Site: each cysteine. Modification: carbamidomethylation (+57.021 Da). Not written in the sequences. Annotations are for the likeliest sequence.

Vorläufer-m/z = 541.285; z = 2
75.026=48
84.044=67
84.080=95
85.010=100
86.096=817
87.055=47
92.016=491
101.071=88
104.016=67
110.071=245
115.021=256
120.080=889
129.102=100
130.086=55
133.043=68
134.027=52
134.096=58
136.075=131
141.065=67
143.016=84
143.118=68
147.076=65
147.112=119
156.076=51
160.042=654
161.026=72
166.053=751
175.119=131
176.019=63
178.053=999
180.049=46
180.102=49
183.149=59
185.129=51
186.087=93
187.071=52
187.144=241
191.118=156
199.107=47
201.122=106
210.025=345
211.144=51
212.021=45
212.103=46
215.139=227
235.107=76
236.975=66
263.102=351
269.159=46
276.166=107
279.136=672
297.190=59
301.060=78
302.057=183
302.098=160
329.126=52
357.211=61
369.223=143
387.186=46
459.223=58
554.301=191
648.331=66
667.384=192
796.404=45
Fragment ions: 175.119 y1 +R, 369.223 y3 +PP, 554.301 y5 +AN, 667.384 y6 +L, 187.071 b2 +AD, 302.098 b3 +D, 86.096 L/I immonium, 87.055 N immonium
Likeliest peptide: ADDILANPPR
Posterior probability: 0.99
Not ruled out: none in contention
Matched intensity: 16%
Cleavages seen: 6 of 9
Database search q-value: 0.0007
Organism: Mus musculus

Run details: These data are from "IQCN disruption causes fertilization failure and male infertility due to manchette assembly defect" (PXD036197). The biological material was derived from Mus musculus. Sample details: strain: C57BL/6J; material: testis; time: 8 weeks of age; extract: calmodulin immunoprecipitation eluate. For digestion, trypsin was used. Acquired on Q Exactive HF. These are deconvoluted peaks, so an ion of higher charge, the precursor included, can appear at its 1+ m/z.